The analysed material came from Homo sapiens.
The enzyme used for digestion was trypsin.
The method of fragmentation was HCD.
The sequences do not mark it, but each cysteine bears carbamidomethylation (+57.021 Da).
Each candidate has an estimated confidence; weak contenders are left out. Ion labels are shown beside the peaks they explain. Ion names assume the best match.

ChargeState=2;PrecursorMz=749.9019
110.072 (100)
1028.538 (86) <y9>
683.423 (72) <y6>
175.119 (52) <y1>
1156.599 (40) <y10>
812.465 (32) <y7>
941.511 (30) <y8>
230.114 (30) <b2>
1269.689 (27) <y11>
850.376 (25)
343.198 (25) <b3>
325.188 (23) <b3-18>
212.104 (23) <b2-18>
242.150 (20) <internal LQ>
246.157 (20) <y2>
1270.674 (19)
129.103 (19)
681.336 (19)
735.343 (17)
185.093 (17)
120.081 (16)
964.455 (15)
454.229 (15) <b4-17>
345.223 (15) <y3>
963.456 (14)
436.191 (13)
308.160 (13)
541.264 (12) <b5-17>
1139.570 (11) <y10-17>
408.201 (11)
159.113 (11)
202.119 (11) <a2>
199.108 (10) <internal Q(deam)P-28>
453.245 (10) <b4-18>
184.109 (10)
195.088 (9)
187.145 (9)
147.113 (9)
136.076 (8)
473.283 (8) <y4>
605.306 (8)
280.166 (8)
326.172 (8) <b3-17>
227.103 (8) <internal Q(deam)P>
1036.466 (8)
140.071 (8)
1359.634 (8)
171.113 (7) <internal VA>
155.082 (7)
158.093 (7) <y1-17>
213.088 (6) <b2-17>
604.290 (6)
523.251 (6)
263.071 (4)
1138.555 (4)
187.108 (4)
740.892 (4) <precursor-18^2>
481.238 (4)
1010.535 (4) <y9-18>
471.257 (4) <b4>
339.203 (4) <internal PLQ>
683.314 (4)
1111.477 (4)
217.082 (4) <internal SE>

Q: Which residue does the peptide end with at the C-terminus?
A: Arginine, symbol R.

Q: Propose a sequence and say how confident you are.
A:
#1 QTLQSEQ(deam)PLQVAR [0.99]

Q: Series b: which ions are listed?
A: b2, b3 and b4.

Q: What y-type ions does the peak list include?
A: y1, y2, y3, y4, y6, y7, y8, y9, y10 and y11.